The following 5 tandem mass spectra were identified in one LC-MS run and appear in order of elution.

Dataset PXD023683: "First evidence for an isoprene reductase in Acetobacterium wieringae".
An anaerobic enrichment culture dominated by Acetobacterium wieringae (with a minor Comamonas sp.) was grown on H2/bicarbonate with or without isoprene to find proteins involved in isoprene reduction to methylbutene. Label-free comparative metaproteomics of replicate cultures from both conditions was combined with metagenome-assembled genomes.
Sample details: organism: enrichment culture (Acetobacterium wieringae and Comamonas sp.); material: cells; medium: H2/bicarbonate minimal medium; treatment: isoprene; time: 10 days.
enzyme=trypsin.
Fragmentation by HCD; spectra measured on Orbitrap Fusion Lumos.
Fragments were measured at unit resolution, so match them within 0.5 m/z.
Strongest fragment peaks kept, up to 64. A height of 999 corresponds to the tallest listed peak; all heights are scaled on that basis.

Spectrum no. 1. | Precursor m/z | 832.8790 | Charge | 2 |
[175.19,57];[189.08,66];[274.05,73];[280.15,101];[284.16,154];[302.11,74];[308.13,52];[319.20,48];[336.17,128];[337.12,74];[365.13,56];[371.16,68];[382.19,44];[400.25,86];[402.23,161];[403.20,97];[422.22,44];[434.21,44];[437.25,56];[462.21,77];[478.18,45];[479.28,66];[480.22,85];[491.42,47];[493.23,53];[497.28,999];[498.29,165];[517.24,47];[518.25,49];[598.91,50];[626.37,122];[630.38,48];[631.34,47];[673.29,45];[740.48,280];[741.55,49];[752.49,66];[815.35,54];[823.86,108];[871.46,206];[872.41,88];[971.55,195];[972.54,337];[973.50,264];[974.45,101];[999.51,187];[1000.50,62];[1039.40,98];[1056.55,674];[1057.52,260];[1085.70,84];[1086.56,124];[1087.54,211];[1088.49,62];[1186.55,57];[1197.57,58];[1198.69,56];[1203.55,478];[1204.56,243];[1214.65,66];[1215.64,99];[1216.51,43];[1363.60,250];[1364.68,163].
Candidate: TSLC[+57.0215]FGQMNEPPGAR [firm]
Mods: carbamidomethylation on C4 | Calculated mass: 1663.7447 Da | Bond coverage: 11 of 14 | Order not fixed by the main ion series: T1-S2, P12-A14
Fragment matches: 175.19 = y1, 189.08 = b2, 284.16 = b3-H2O, 302.11 = b3, 382.19 = y4-H2O, 400.25 = y4, 434.21 = a4, 462.21 = b4, 479.28 = y5-H2O, 480.22 = y5-NH3, 497.28 = y5, 498.29 = y5 M+1, 626.37 = y6, 740.48 = y7, 741.55 = y7 M+1, 823.86 = prec-H2O(2+), 871.46 = y8, 872.41 = y8 M+1, 999.51 = y9, 1000.50 = y9 M+1, 1039.40 = b9, 1056.55 = y10, 1057.52 = y10 M+1, 1186.55 = y11-NH3, 1203.55 = y11, 1204.56 = y11 M+1, 1363.60 = y12, 1364.68 = y12 M+1

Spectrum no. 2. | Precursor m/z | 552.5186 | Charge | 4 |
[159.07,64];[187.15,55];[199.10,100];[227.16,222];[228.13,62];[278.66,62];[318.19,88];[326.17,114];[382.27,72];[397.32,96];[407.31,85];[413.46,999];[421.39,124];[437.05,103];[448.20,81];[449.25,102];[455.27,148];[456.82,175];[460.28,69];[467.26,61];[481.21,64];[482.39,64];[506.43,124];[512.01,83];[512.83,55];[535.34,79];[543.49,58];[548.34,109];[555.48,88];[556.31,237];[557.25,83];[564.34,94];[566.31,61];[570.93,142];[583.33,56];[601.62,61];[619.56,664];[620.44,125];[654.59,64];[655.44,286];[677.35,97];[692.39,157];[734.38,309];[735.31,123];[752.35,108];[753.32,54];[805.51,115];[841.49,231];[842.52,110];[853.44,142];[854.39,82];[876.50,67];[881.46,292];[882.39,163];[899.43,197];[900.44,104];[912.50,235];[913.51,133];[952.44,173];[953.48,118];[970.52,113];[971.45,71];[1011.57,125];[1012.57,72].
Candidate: EAEHVEGFAPEVAWVTHGGGK [firm]
Mods: none | Calculated mass: 2206.0443 Da | Bond coverage: 13 of 20 | Order not fixed by the main ion series: E1-H4, E6-G7, G18-K21
Fragment matches: 159.07 = immonium W, 187.15 = y2-NH3, 278.66 = y6(2+), 318.19 = y4, 413.46 = y12(3+), 421.39 = y8(2+), 449.25 = b4-H2O, 455.27 = y5, 456.82 = y9(2+), 467.26 = b4, 506.43 = y10(2+), 556.31 = y6, 557.25 = y6 M+1, 566.31 = b5, 570.93 = y11(2+), 619.56 = y12(2+), 655.44 = y7, 677.35 = b6-H2O, 734.38 = b7-H2O, 735.31 = b7-H2O M+1, 752.35 = b7, 753.32 = b7 M+1, 841.49 = y8, 842.52 = y8 M+1, 881.46 = b8-H2O, 882.39 = b8-H2O M+1, 899.43 = b8, 900.44 = b8 M+1, 912.50 = y9, 913.51 = y9 M+1, 952.44 = b9-H2O, 953.48 = b9-H2O M+1, 970.52 = b9, 971.45 = b9 M+1, 1011.57 = y10, 1012.57 = y10 M+1

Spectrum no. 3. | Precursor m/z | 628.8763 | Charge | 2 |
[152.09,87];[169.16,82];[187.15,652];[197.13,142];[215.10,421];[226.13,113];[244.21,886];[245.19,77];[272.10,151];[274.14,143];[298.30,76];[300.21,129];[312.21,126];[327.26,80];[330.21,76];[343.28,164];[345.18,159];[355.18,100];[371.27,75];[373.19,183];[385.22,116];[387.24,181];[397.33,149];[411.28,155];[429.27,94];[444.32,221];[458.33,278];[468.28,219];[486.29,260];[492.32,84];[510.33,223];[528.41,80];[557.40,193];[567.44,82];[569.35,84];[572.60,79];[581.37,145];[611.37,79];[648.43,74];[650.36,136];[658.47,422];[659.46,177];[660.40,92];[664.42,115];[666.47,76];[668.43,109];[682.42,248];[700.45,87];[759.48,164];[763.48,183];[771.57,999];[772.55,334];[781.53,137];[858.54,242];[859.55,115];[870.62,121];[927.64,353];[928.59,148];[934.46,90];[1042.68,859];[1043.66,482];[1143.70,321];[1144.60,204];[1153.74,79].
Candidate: LTDGVLTITVPK [firm]
Mods: none | Calculated mass: 1255.7388 Da | Bond coverage: 10 of 11 | Order not fixed by the main ion series: P11-K12
Fragment matches: 187.15 = a2, 197.13 = b2-H2O, 215.10 = b2, 226.13 = y2-H2O, 244.21 = y2, 312.21 = b3-H2O, 330.21 = b3, 343.28 = y3, 387.24 = b4, 444.32 = y4, 458.33 = a5, 468.28 = b5-H2O, 486.29 = b5, 557.40 = y5, 572.60 = y11(2+), 581.37 = b6-H2O, 658.47 = y6, 659.46 = y6 M+1, 682.42 = b7-H2O, 700.45 = b7, 771.57 = y7, 772.55 = y7 M+1, 870.62 = y8, 927.64 = y9, 928.59 = y9 M+1, 1042.68 = y10, 1043.66 = y10 M+1, 1143.70 = y11, 1144.60 = y11 M+1

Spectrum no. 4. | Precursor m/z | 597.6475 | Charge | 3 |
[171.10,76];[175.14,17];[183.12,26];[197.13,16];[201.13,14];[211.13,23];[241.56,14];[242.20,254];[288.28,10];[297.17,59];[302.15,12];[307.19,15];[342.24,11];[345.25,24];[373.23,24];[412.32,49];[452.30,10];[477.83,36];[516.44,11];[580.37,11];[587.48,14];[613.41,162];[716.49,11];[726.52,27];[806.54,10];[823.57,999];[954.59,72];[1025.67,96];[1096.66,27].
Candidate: SIVPSGASTGAFEAVELR [good]
Mods: none | Calculated mass: 1789.9210 Da | Bond coverage: 0 of 17 | Order not fixed by the main ion series: S1-R18
Fragment matches: 183.12 = b2-H2O

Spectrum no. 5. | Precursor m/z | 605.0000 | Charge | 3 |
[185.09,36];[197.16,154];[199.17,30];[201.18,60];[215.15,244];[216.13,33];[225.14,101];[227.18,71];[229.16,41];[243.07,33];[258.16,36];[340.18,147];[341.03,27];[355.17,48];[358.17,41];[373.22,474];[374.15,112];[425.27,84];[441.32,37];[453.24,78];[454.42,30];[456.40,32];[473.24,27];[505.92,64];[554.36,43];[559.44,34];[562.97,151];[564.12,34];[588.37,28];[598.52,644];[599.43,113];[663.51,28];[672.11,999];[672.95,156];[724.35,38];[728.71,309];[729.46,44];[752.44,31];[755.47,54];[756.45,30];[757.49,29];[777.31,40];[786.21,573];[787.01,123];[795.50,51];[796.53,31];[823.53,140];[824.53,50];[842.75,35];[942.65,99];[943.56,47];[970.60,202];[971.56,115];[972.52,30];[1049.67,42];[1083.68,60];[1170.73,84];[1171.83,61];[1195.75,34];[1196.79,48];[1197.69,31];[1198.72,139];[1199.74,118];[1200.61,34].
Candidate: ELDLFANVRPVSVPEK [firm]
Mods: none | Calculated mass: 1811.9781 Da | Bond coverage: 11 of 15 | Order not fixed by the main ion series: P10-V11, S12-V13, P14-K16
Fragment matches: 215.15 = a2, 225.14 = b2-H2O, 243.07 = b2, 258.16 = y2-H2O, 340.18 = b3-H2O, 355.17 = y3-H2O, 358.17 = b3, 373.22 = y3, 374.15 = y3 M+1, 453.24 = b4-H2O, 454.42 = b4-H2O M+1, 456.40 = y8(2+), 505.92 = y9(2+), 559.44 = y5, 562.97 = y10(2+), 598.52 = y11(2+), 672.11 = y12(2+), 728.71 = y13(2+), 755.47 = y7, 756.45 = y7 M+1, 786.21 = y14(2+), 842.75 = y15(2+), 1195.75 = y11